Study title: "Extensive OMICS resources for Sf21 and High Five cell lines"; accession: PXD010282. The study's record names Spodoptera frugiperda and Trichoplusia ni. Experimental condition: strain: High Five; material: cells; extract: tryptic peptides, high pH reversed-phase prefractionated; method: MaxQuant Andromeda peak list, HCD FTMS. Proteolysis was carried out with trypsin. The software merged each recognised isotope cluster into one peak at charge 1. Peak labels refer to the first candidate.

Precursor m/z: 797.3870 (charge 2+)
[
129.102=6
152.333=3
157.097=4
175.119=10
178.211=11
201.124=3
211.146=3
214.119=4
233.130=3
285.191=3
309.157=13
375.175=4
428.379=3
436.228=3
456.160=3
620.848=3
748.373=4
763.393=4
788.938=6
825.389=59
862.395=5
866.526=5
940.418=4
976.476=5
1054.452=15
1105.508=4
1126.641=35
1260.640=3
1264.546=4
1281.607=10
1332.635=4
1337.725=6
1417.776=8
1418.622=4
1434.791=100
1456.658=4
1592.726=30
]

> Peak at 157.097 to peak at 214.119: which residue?
The difference is 57.022, which corresponds to glycine (G), residue mass 57.021.

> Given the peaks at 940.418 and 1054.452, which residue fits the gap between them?
The gap equals 114.034 and corresponds to asparagine (N), which has a residue mass of 114.043.

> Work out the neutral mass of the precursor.
Result 1592.759 Da; calc: (m/z − 1.00728) × 2.

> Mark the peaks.
* 175.12 = y_1 +R
* 436.23 = y_3 +NF
* 825.39 = y_6 +PYE
* 940.42 = y_7 +D
* 1054.45 = y_8 +N
* 157.10 = b_2 +GV
* 214.12 = b_3 +G
* 1264.55 = y_10-NH3
* 129.10 = a_2

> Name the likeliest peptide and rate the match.
GVGVNLNDPYENFR
Est. probability: 0.99

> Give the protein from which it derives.
Calcium homeostasis endoplasmic reticulum protein isoform X1 (LOC118262130, A0A9R0CTS5, Spodoptera frugiperda), residues 789 to 802 (shared; other genes: 3).